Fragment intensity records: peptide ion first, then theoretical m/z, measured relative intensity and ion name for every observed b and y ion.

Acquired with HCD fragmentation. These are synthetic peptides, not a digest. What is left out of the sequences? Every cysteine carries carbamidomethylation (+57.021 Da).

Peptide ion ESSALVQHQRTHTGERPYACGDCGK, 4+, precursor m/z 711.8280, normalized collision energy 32
147.113 <0.071> = y1;
204.134 <0.098> = y2;
217.082 <0.125> = b2;
240.100 <0.060> = y4++;
304.114 <0.060> = b3;
364.165 <0.401> = y3;
375.151 <0.071> = b4;
488.235 <0.089> = b5;
622.277 <0.093> = y16+++;
664.964 <0.228> = y17+++;
710.650 <0.491> = y18+++;
735.809 <0.085> = y13++;
753.336 <0.915> = y19+++;
786.359 <1.000> = y20+++;
804.338 <0.057> = y14++;
824.054 <0.681> = y21+++;
827.716 <0.091> = b22+++;
847.733 <0.317> = y22+++;
854.862 <0.063> = y15++;
876.743 <0.681> = y23+++;
905.754 <0.167> = y24+++

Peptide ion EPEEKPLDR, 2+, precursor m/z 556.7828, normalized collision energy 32
175.119 <0.262> = y1;
227.103 <0.037> = b2;
250.645 <0.007> = y4++;
290.146 <0.037> = y2;
314.692 <0.035> = y5++;
356.145 <0.026> = b3;
379.214 <0.038> = y6++;
403.230 <0.031> = y3;
443.735 <0.034> = y7++;
492.261 <0.275> = y8++;
500.283 <1.000> = y4;
628.378 <0.208> = y5;
757.420 <0.124> = y6;
886.463 <0.114> = y7;
938.447 <0.020> = b8;
983.516 <0.006> = y8

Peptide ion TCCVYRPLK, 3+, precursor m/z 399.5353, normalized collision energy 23
147.113 <0.084> = y1;
260.197 <0.014> = y2;
262.086 <0.151> = b2;
338.711 <0.064> = y5++;
357.250 <0.045> = y3;
388.245 <0.047> = y6++;
420.678 <0.057> = b6++;
468.260 <1.000> = y7++;
513.351 <0.022> = y4;
525.747 <0.044> = b8++;
548.276 <0.801> = y8++;
676.414 <0.069> = y5;
775.482 <0.014> = y6

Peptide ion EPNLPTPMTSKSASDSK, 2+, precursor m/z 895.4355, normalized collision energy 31
234.145 <0.308> = y2;
341.146 <0.091> = b3;
454.230 <0.176> = b4;
569.774 <0.089> = y11++;
594.273 <0.068> = y6;
668.824 <0.254> = y13++;
722.368 <0.091> = y7;
725.366 <0.152> = y14++;
830.914 <0.077> = y16++;
910.448 <0.069> = y9;
1138.541 <0.638> = y11;
1239.589 <0.150> = y12;
1336.641 <1.000> = y13